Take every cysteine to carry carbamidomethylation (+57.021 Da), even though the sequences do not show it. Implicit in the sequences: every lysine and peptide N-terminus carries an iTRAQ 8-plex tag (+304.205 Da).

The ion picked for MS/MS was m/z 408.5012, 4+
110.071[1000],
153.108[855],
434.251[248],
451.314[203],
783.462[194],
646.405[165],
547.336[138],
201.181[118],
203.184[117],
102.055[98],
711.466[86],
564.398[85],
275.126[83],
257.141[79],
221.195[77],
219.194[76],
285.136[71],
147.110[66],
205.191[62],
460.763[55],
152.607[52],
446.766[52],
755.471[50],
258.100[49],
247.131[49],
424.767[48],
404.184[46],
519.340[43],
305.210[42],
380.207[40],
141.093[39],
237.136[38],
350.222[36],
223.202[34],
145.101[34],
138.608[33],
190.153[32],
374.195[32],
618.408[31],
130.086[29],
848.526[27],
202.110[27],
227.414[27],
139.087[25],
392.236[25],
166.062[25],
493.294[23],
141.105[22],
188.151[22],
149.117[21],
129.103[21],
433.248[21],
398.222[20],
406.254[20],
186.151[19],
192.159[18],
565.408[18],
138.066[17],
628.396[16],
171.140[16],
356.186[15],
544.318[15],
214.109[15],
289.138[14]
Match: ELVHHFLK
Posterior probability: 99%
Modified residues: only the fixed ones | Chemical formula: C63[13C]14H123N19[15N]2O17 | Monoisotopic mass: 1629.9816 Da | Share of listed intensity explained: 53% | Backbone bonds with an ion: 7 of 7 | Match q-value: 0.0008 | Observed mass: 1629.976 Da
Marked peaks:
ion	m/z
y1	451.314
y2	564.398
y3	711.466
y4	848.526
y4++	424.767
y5++	493.294
b1	434.251
b2	547.336
b3	646.405
b4	783.462
b4++	392.236
b5++	460.763
b3-H2O	628.396
a1	406.254
a2	519.340
a3	618.408
a4	755.471
int(HH-CO)	247.131
int(HH)	275.126
imm E	102.055
imm H	110.071
intact tag	305.210

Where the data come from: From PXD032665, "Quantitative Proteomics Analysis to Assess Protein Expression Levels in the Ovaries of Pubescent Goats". Sample organism: Capra hircus. Conditions of this sample: strain: Anhui white goat; material: ovary; itraq mix: prepubertal and pubertal ovaries. Digestion protease: trypsin. Spectrometer: Q Exactive HF.